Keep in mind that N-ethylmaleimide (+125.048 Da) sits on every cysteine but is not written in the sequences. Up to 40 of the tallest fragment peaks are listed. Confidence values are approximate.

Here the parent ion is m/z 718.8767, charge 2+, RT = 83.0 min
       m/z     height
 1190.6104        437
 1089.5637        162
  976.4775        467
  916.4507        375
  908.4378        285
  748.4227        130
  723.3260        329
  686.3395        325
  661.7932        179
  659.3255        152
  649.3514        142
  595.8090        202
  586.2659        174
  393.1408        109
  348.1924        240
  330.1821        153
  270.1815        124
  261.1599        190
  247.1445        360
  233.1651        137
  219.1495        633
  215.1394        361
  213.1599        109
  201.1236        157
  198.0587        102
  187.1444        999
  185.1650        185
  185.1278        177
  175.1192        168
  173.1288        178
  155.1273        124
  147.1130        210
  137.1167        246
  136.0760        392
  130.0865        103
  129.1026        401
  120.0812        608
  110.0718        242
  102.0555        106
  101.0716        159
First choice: FVTICVTGDKTK
Reliability: firm
Formula: C64H105N15O20S
Calculated monoisotopic mass: 1435.7381 Da
Matched intensity: 41%
Cleavages seen: 6 of 11
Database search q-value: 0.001
Taxon: Drosophila melanogaster
Residues whose order the peaks leave open: F1-V2, T7-T11
Matched peaks: immonium F (120.0812), y(1)-H2O (129.1026), y(1)-NH3 (130.0865), y(1) (147.1130), a(2) (219.1495), b(2) (247.1445), b(3)-H2O (330.1821), b(3) (348.1924), y(10)++ (595.8090), y(6) (649.3514), y(7) (748.4227), y(8) (976.4775), y(9) (1089.5637), y(10) (1190.6104)

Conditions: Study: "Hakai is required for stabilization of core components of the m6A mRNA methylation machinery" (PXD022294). Sample source (organism): Drosophila melanogaster. Experimental condition: strain: S2R+; material: cells; silac mix: Hakai knockdown (heavy) vs lacZ control knockdown (light), forward. Enzymatic digestion was performed using trypsin. Fragmentation by HCD; spectra measured on Q Exactive Plus.